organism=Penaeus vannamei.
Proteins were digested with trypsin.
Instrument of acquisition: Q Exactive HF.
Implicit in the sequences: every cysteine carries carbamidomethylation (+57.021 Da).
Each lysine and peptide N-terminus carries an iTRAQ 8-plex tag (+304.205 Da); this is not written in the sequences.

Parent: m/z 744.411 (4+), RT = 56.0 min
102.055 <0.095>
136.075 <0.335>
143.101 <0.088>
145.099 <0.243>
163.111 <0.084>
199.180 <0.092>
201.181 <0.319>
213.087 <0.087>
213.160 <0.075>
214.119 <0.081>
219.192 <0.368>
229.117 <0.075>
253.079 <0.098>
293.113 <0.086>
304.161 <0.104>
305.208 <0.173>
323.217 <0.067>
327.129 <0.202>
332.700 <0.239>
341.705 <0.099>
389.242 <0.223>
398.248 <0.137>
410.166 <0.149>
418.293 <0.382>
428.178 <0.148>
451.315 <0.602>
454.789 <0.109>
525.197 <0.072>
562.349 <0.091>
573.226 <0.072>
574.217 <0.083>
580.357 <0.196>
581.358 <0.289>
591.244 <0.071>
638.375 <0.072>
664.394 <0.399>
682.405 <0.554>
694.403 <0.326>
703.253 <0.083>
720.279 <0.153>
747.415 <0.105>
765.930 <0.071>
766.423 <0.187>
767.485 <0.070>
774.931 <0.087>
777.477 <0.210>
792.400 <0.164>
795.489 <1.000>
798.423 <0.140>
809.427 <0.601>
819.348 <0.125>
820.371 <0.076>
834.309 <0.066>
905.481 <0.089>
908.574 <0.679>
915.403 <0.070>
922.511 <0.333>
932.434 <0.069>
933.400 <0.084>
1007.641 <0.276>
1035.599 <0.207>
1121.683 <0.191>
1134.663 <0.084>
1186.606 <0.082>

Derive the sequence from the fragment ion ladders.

Charge 4+ and m/z 744.411 put the neutral mass of the precursor at 2973.615 Da.

y ladder from the C-terminus, baseline water + proton = 19.018:
y1 451.315: +432.297 = K(+304.21)
y2 580.357: +129.042 = E
y3 694.403: +114.046 = N
y4 809.427: +115.024 = D
y5 922.511: +113.084 = L/I
y6 1035.599: +113.088 = L/I
y7 1134.663: +99.064 = V
Taking the last y ion from MH+ leaves 1839.96 = a stretch of undetermined residues

b series (read from the N-terminus; start 1.007, a proton):
b1 418.293: +417.286 = L/I with the terminal +304.21
b2 581.358: +163.065 = Y
b3 682.405: +101.047 = T
b4 795.489: +113.084 = L/I
b5 908.574: +113.085 = L/I
b6 1007.641: +99.067 = V
b7 1121.683: +114.042 = N

Across the two ladders, b 1121.683 to the complement of y 1134.663: 719.28 = a stretch of undetermined residues

These steps get as far as LYTLLVN(719.28 Da)VLLDNEK, leaving the gaps open. Mass does not tell L from I, so L stands for either.

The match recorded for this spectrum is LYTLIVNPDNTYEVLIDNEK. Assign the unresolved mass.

PDNTYE accounts for the 719.28 gap (calc. 719.276).
Calculated mass 2973.616 Da; observed 2973.615 Da.

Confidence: firm
Assignments:
b4 795.489
b5 908.574
y1 451.315
y4 809.427
b3 682.405
b3-H2O 664.394
b1 418.293
imm. Y 136.075
y5 922.511
y3 694.403
b2 581.358
b6 1007.641
b4-H2O 777.477
y6 1035.599
internal NPD 327.129
y2 580.357
b7 1121.683
y4-NH3 792.400
internal PDNTYE 720.279
internal PDNT 428.178
imm. E 102.055
y2-H2O 562.349
y5-NH3 905.481
internal PD 213.087
internal YE 293.113
y7 1134.663
internal VN 214.119
internal EV 229.117
internal IV 213.160